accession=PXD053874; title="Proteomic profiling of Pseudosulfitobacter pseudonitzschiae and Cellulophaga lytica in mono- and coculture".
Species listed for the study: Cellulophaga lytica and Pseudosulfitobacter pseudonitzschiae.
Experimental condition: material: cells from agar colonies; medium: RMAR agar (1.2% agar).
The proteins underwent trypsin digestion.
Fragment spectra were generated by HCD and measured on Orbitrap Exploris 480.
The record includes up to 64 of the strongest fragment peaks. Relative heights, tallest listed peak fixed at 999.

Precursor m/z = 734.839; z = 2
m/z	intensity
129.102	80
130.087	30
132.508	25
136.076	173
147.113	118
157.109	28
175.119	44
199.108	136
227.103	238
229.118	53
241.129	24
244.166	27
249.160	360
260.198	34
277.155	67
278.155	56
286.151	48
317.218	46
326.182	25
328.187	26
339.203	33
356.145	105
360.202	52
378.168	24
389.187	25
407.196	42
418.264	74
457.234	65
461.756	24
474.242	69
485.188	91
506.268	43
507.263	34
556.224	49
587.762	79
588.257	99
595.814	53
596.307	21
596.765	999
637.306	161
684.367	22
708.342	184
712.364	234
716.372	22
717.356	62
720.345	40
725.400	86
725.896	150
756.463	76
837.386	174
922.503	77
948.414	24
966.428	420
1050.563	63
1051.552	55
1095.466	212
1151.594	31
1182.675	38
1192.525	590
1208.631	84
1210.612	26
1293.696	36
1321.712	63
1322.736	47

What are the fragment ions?
136.08 = immonium Y; 157.11 = y1-18; 175.12 = y1; 199.11 = int(PE-28); 227.10 = int(PE); 249.16 = a2; 277.16 = b2; 286.15 = y2-17; 356.15 = int(PEE); 360.20 = y3; 474.24 = y4; 485.19 = int(PEEE); 556.22 = int(PEEEA); 587.76 = y10-18(2+); 588.26 = y10-17(2+); 596.77 = y10(2+); 637.31 = y5; 708.34 = y6; 837.39 = y7; 948.41 = y8-18; 966.43 = y8; 1095.47 = y9; 1192.53 = y10

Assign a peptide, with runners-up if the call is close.
YIPEEEAYNGQR (99%)